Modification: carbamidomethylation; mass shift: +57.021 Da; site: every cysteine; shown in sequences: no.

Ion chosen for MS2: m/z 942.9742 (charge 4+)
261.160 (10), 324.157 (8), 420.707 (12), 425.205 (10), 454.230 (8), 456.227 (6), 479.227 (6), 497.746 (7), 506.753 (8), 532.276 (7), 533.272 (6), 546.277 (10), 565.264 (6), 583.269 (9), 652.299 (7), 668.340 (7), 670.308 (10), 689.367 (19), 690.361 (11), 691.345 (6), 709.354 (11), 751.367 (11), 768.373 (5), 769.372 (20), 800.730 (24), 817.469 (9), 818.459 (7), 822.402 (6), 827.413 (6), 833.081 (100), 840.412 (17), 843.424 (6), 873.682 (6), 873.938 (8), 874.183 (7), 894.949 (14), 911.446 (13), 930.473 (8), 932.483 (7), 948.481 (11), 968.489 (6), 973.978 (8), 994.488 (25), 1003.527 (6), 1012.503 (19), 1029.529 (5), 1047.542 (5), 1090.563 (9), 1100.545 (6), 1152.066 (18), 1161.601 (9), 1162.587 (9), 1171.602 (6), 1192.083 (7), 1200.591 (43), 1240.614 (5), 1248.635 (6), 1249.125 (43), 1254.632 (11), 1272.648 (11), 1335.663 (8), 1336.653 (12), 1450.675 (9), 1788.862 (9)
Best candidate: IFPPETSASVAATPPPSTASAPAAVN[Deamidated]SSASADKPLSNMK (99%)
Elemental formula: C163H262N42O58S
Calculated monoisotopic mass: 3767.8564 Da
Precursor mass error: +3.0 ppm
Bond coverage: 21 of 38
Protein's organism: Homo sapiens
Measured neutral mass: 3767.868 Da
Order not shown by the fragments: I1-F2, P3-A8, P16-A19, S20-A21, P22-V25, P34-L35, S36-K39
Ion assignments:
- b2, 261.160
- PPE internal, 324.157
- PPET internal, 425.205
- PPSTA internal, 454.230
- y4, 479.227
- PPETSA internal, 583.269
- y13++, 668.340
- y6, 689.367
- y24+++, 768.373
- y25+++, 800.730
- y7, 817.469
- y26+++, 833.081
- b8, 843.424
- y18++, 894.949
- b9, 930.473
- y8, 932.483
- y20++, 973.978
- y9, 1003.527
- b10, 1029.529
- y10, 1090.563
- b11, 1100.545
- y24++, 1152.066
- y11, 1161.601
- b12, 1171.602
- y25-NH3++, 1192.083
- y25++, 1200.591
- y26-NH3++, 1240.614
- y12, 1248.635
- y26++, 1249.125
- b13-H2O, 1254.632
- b13, 1272.648
- y13, 1335.663
- y14, 1450.675
- y18, 1788.862

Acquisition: Source species: Homo sapiens. Protein cleavage by trypsin. Spectra were acquired by HCD fragmentation.